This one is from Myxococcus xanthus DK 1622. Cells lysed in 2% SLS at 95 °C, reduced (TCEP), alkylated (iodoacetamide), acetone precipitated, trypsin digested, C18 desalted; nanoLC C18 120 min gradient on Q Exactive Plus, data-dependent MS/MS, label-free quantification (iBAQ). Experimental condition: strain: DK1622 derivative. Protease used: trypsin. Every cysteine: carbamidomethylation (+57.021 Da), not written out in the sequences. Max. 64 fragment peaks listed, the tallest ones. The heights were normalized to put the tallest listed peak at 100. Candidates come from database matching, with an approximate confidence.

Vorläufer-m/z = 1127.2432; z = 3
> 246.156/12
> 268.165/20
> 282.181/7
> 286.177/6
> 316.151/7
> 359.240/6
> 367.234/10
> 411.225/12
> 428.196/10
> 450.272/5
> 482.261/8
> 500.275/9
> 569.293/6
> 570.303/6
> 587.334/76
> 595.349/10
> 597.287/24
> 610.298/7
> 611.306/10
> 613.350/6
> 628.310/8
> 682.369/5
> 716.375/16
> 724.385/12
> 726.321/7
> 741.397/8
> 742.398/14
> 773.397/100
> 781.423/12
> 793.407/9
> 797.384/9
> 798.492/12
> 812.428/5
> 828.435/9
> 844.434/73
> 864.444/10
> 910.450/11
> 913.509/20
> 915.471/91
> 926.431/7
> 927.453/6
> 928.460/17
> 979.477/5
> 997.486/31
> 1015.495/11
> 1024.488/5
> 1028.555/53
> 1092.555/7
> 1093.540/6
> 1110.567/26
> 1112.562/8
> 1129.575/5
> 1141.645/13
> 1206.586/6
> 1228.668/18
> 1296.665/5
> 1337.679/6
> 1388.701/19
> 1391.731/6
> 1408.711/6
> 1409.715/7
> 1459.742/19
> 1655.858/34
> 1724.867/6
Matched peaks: 246.156 [y2], 359.240 [y3], 587.334 [y5], 716.375 [y6], 773.397 [y7], 844.434 [y8], 915.471 [y9], 1028.555 [y10], 1141.645 [y11], 1228.668 [y12], 1388.701 [y13], 1459.742 [y14], 1655.858 [y16], 828.435 [y16^2], 286.177 [b3], 500.275 [b5], 613.350 [b6], 742.398 [b7], 928.460 [b9], 1015.495 [b10], 1296.665 [b13], 1724.867 [b17], 570.303 [y5-NH3], 268.165 [b3-H2O], 367.234 [b4-H2O], 482.261 [b5-H2O], 595.349 [b6-H2O], 724.385 [b7-H2O], 910.450 [b9-H2O], 997.486 [b10-H2O], 1110.567 [b11-H2O], 1391.731 [b14-H2O], 282.181 [int LPA], 316.151 [int TVD], 411.225 [int PAIE], 428.196 [int PVAC], 597.287 [int PAIEGE], 628.310 [int PVACSL]
Match: AITVDLEGESLPAIEGEPVACSLIAAGEPMLAR
Estimated confidence: 99%
Monoisotopic mass: 3378.7051 Da
Share of listed intensity explained: 81%
Cleavages seen: 20 of 32
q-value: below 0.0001
Protein match: Pyridine nucleotide-disulphide oxidoreductase (MXAN_3962, Q1D5D1)
Protein positions: 31-63
Order not shown by the fragments: A1-T3, V4-D5, G8-E9, L11-A13, I14-E17, P18-V19, P29-M30, A32-R33